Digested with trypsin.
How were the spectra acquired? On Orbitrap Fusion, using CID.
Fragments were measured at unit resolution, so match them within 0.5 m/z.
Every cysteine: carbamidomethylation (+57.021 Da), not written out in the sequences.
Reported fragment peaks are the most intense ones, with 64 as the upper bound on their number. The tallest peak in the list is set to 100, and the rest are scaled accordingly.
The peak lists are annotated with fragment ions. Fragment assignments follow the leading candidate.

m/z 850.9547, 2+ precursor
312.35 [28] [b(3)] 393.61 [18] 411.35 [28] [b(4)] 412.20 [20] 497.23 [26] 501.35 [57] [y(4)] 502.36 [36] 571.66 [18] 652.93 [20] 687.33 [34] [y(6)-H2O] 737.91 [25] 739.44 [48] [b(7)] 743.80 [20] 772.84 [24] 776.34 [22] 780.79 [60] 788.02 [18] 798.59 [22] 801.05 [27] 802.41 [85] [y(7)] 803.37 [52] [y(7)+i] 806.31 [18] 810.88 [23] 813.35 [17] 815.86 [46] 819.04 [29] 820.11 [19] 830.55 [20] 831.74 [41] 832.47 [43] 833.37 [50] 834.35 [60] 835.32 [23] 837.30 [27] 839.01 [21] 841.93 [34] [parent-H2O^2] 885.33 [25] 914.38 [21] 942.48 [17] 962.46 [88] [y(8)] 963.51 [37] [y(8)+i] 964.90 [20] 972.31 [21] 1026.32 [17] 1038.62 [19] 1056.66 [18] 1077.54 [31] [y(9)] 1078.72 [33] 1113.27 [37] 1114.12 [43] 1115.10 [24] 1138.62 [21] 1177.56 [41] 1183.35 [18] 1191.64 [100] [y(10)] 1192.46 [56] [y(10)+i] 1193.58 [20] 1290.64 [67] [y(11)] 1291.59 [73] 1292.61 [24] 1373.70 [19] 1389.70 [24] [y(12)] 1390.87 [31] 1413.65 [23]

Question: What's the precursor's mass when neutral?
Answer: 1699.895 Da, obtained as 2 × (m/z − 1.00728).

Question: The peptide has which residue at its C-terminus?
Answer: Arginine (R)

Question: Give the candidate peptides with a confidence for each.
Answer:
- TPIVVNDCPGFLVNR: 99%